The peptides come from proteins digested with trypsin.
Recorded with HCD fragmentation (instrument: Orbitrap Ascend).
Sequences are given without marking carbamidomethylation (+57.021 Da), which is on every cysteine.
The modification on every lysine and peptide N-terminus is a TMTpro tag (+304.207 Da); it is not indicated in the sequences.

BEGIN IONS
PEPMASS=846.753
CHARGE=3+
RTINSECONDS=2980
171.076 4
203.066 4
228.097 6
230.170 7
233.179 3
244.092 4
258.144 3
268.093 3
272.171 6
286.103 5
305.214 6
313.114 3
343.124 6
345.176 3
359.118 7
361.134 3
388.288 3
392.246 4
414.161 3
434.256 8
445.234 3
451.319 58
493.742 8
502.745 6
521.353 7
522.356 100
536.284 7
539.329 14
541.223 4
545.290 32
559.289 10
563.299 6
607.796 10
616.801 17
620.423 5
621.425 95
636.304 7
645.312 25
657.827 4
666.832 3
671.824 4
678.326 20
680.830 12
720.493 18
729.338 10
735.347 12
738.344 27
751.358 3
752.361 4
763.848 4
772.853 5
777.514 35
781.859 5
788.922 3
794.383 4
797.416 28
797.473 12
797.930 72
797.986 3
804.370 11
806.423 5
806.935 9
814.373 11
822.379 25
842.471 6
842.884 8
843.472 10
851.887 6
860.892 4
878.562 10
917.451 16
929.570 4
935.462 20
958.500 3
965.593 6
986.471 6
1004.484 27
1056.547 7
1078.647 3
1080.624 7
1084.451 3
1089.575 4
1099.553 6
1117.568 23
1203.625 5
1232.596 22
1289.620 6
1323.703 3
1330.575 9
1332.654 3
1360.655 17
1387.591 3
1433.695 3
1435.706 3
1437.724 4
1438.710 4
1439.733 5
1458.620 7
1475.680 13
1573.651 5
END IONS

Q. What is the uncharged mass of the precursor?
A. 2537.237 Da, calculated as (m/z − 1.00728) × 3.

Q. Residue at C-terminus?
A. K (lysine).

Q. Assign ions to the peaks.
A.
- 451.319: y1
- 522.356: y2
- 621.425: y3
- 720.493: y4
- 777.514: y5
- 878.562: y6
- 965.593: y7
- 1080.624: y8
- 1323.703: y11
- 434.256: b1
- 563.299: b2
- 678.326: b3
- 735.347: b4
- 822.379: b5
- 935.462: b6
- 1330.575: b9
- 1387.591: b10
- 1458.620: b11
- 1573.651: b12
- 545.290: b2-H2O
- 804.370: b5-H2O
- 917.451: b6-H2O
- 1004.484: b7-H3PO4
- 1084.451: b7-H2O
- 1117.568: b8-H3PO4
- 1232.596: b9-H3PO4
- 1289.620: b10-H3PO4
- 1360.655: b11-H3PO4
- 1475.680: b12-H3PO4
- 794.383: a5
- 203.066: int DS
- 244.092: int DGA
- 258.144: int GSL
- 345.176: int STGV
- 359.118: int DGAD
- 361.134: int DSTG
- 305.214: tag ion

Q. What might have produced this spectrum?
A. EEDGSLS(ph)LDGADSTGVVAK
Reliability: 99%

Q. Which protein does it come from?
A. Transcription intermediary factor 1-beta (TRIM28, Q13263), residues 677 to 695.

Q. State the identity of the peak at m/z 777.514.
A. The m/z 777.514 peak is y5, meaning the last 5 residues (GVVAK), charge 1+.

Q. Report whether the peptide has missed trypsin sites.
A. Missed cleavages: none.